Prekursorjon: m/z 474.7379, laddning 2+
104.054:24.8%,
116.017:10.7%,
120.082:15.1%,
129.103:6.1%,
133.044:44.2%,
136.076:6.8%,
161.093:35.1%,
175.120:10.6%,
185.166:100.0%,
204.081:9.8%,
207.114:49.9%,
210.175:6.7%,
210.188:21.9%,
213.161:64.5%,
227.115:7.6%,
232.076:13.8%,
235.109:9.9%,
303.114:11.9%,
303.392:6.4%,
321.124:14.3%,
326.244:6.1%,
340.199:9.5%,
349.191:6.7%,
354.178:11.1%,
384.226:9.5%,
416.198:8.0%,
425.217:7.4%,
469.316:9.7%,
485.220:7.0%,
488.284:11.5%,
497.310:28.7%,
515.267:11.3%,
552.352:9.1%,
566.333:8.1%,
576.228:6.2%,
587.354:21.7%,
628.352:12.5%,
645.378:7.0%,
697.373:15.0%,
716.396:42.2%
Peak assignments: 104.054 = imm. M, 133.044 = imm. C(cam), 161.093 = y2, 185.166 = a2, 213.161 = b2, 303.114 = y3-H2O, 321.124 = y3, 326.244 = b3, 469.316 = a6, 497.310 = b6, 628.352 = b7
Call: VILGGGMC(cam)AA
Assignment confidence: very strong, 99%
Could also be: nothing close
Formula: C39H69N11O12S2; Calculated monoisotopic mass: 947.4569 Da; Bond coverage: 5 of 9; Peptide ends: one end was not made by the enzyme

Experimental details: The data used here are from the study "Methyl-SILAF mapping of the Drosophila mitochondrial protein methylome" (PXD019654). Source species: Drosophila melanogaster. The protein sample was treated with trypsin for digestion. Fragmentation mode: HCD.